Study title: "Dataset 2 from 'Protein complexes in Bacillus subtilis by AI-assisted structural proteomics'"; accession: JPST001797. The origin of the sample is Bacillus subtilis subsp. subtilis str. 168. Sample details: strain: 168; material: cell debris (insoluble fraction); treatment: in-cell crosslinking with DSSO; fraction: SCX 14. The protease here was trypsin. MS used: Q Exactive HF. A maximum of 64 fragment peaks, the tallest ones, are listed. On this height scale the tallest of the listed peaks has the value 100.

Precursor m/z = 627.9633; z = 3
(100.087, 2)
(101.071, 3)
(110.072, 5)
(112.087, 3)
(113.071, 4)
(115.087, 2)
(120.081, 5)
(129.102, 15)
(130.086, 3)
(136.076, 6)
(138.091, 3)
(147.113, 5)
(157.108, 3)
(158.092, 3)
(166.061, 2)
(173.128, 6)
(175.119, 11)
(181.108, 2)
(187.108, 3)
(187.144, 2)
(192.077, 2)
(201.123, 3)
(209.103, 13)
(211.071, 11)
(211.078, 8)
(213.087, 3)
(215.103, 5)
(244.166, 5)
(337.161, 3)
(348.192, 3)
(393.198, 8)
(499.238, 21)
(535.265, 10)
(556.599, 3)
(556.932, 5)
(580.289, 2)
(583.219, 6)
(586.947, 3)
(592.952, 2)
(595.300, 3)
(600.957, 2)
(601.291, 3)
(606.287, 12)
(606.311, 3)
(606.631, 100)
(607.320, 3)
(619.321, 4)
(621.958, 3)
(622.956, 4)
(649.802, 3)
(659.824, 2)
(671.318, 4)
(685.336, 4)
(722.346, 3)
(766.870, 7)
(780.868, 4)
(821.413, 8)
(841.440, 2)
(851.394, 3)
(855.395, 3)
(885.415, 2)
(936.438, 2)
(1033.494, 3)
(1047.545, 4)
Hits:
#1 VDREERPDVDSVYM(ox)R (99%)
Modifications: oxidation on M14 | Elemental formula: C77H124N24O29S | Monoisotopic mass: 1880.8687 Da | Precursor mass error: -0.3 ppm | Intensity explained: 55% | Backbone bonds with an ion: 7 of 14 | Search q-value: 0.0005 | Stretches of unproven order: V1-D2, R3-R6, P7-D8, V9-D10, V12-Y13
Labelled peaks:
  175.119 y_1 +R
  671.318 y_5
  885.415 y_7 +VD
  556.599 y_13(3+)
  215.103 b_2 +VD
  393.198 b_6(2+)
  499.238 b_8(2+) +PD
  606.287 b_10(2+) +VD
  649.802 b_11(2+) +S
  780.868 b_13(2+) +VY
  157.108 y_1-H2O
  158.092 y_1-NH3
  607.320 y_5-CH4SO
  722.346 y_6-CH4SO
  821.413 y_7-CH4SO
  936.438 y_8-CH4SO
  1033.494 y_9-CH4SO
  187.108 a_2
  606.631 precursor-CH4SO(3+)
  621.958 precursor-H2O(3+)
  112.087 imm R-NH3
  136.076 imm Y
  556.932 y_13(3+) M+1